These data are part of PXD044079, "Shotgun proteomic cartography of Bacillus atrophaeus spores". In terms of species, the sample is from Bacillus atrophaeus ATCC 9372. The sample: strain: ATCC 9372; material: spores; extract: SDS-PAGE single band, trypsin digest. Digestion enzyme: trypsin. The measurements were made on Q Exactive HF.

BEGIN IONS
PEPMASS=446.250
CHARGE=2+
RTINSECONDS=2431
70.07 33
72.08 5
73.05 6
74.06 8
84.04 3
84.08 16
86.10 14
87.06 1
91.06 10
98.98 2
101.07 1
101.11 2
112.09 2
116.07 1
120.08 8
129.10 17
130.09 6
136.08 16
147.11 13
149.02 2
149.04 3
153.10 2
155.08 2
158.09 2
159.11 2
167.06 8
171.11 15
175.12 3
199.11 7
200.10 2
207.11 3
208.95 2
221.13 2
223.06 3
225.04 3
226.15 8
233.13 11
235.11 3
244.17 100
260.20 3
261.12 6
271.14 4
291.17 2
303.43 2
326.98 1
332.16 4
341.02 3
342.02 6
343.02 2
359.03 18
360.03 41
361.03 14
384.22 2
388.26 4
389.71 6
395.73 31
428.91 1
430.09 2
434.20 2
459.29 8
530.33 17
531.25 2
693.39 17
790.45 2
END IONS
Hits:
- TPYAAGALK | 0.99
Mods: none
Elemental formula: C41H66N10O12
Explained intensity: 44%
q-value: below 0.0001
Species: Bacillus atrophaeus
Residues the ladder does not order: G6-A7
Fragment ions: 147.11 -> y1, 260.20 -> y2, 388.26 -> y4, 459.29 -> y5, 530.33 -> y6, 693.39 -> y7, 790.45 -> y8, 395.73 -> y8²⁺, 199.11 -> b2, 129.10 -> y1-H2O, 130.09 -> y1-NH3, 74.06 -> a1, 171.11 -> a2, 200.10 -> AAG internal, 271.14 -> AAGA internal, 332.16 -> PYA internal, 531.25 -> PYAAGA internal, 70.07 -> imm(P), 84.08 -> imm(K-NH3), 86.10 -> imm(L/I), 101.11 -> imm(K), 136.08 -> imm(Y)